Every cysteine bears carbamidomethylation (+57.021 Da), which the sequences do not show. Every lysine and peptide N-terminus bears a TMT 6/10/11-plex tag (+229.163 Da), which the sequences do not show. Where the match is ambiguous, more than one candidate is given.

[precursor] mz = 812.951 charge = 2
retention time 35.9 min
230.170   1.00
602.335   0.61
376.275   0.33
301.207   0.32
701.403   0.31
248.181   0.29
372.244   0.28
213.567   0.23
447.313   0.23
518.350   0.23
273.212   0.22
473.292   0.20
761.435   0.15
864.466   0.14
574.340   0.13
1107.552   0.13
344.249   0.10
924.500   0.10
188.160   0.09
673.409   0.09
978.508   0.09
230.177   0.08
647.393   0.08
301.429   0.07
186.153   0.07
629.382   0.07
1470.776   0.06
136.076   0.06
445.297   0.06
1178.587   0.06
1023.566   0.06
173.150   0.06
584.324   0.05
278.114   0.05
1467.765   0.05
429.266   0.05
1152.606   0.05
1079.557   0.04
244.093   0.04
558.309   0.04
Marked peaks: y1 at 376.275; y2 at 447.313; y3 at 518.350; y4 at 647.393; y5 at 761.435; y6 at 924.500; y7 at 1023.566; y8 at 1152.606; b1 at 301.207; b2 at 372.244; b3 at 473.292; b4 at 602.335; b5 at 701.403; b6 at 864.466; b7 at 978.508; b8 at 1107.552; b9 at 1178.587; y4-H2O at 629.382; b4-H2O at 584.324; a1 at 273.212; a2 at 344.249; a3 at 445.297; a4 at 574.340; a5 at 673.409; a8 at 1079.557; internal-NE at 244.093; internal-YN at 278.114; Y immonium at 136.076; tag ion at 230.170
First choice: AATEVYNEAAK - 99%
Modified residues: only the fixed ones; Molecular formula: C66[13C]8H119N15[15N]2O23; Monoisotopic mass: 1623.8874 Da; Matched intensity: 83%; Bond coverage: 10 of 10; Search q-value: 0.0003; From protein: BBSome complex member BBS4 (Bbs4, Q8C1Z7); Position in protein: 119-129; Taxon: Mus musculus; Observed mass: 1623.887 Da; Order not shown by the fragments: none

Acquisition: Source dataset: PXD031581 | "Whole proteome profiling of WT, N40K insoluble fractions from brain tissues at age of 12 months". Organism: Mus musculus. Conditions of this sample: run type: fraction series; material: hippocampus; time: 12 months of age; extract: RIPA-insoluble fraction (8 M urea, 2% SDS); tmt mix: wild type and N40K transgenic; fraction: 32. Protease for the digest: trypsin. Fragment spectra were generated by HCD and measured on Q Exactive HF.